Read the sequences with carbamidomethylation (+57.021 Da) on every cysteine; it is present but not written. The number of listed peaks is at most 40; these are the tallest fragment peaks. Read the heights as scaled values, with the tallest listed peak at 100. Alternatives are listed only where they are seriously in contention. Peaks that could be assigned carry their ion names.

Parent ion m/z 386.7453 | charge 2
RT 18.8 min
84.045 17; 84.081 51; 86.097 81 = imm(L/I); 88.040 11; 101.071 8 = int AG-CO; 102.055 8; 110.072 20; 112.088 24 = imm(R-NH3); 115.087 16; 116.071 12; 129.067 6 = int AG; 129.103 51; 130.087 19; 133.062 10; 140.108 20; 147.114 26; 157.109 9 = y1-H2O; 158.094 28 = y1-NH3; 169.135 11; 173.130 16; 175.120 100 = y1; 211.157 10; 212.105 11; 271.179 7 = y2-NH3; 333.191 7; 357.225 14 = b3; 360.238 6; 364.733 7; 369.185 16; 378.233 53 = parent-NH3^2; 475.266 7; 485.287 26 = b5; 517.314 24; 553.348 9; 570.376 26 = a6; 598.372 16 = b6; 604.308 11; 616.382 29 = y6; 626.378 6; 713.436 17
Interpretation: RLSAGLR
ID confidence: 0.90
Precursor error: +5.9 ppm | Precursor neutral mass: 771.476 Da | Order not shown by the fragments: L2-S3, A4-G5

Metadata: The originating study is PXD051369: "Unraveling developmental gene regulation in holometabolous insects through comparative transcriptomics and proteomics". The origin of the sample is Bombyx mori. Recorded for this sample: material: whole animal; time: egg, freshly laid (white); stage: egg. Protease used: trypsin. Acquisition details: instrument Orbitrap Exploris 480, fragmentation HCD.